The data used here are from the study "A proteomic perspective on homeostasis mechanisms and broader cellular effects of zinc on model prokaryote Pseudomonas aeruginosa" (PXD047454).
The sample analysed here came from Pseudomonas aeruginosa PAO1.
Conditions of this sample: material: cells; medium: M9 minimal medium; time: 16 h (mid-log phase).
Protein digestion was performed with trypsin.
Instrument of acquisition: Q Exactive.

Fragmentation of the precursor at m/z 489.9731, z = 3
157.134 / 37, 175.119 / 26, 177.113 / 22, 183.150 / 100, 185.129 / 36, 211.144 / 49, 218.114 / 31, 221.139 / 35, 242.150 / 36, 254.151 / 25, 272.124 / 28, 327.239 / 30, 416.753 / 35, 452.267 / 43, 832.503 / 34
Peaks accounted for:
452.267 y4
832.503 y8
416.753 y8(2+)
185.129 b2 +LA
242.150 b3 +G
157.134 a2
ID: LAGLPLAPLGLPAHK 90%
Mods: none
Elemental formula: C70H118N18O16
Error: +0.1 ppm
Matched intensity: 39%
Cleavages seen: 4 of 14
From protein: UDP-4-amino-4-deoxy-L-arabinose--oxoglutarate aminotransferase (arnB, Q9HY65)